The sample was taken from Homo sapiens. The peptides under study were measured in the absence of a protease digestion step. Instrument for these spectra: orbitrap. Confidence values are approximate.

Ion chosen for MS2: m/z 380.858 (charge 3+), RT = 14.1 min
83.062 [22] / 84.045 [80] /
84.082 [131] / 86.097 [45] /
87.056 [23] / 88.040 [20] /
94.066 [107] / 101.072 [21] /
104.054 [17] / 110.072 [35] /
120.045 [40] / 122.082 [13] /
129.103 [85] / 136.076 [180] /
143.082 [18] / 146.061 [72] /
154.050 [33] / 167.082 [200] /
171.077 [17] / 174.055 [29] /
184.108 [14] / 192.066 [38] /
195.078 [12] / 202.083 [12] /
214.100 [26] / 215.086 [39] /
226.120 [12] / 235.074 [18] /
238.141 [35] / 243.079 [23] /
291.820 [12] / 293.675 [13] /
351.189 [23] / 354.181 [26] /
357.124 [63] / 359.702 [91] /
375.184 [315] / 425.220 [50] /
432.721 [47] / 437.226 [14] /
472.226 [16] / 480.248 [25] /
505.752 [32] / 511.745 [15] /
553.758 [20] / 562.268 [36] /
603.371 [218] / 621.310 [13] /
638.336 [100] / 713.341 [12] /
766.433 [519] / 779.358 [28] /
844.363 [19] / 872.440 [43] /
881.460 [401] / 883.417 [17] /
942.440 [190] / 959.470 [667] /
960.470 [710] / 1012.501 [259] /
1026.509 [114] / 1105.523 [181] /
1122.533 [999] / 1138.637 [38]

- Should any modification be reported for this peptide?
  No modifications to list.

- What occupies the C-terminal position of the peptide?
  Tyrosine, written Y.

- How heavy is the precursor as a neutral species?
  M = (m/z − 1.00728) × 3 = 1139.552 Da.

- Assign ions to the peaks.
  425.220 -> y3 +RSY | 638.336 -> y5 +GR | 766.433 -> y6 +K | 881.460 -> y7 +D | 1012.501 -> y8 +M | 872.440 -> b7 | 959.470 -> b8 +S | 480.248 -> b8^2 | 621.310 -> y5-NH3 | 432.721 -> y7-NH3^2 | 243.079 -> b2-NH3 | 357.124 -> b3-H2O | 942.440 -> b8-NH3 | 101.072 -> a1 | 375.184 -> precursor-NH3^3 | 84.045 -> immonium Q-NH3 | 84.082 -> immonium K-NH3 | 88.040 -> immonium D | 104.054 -> immonium M | 136.076 -> immonium Y | 960.470 -> b8 M+1

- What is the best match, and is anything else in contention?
  1) QMDKGRRSY: 99%

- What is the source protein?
  Integrator complex subunit 10 (INTS10, Q9NVR2), residues 273 to 281.

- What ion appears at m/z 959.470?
  The annotation at m/z 959.470 is b8, which stands for the first 8 residues (QMDKGRRS), charge 1+.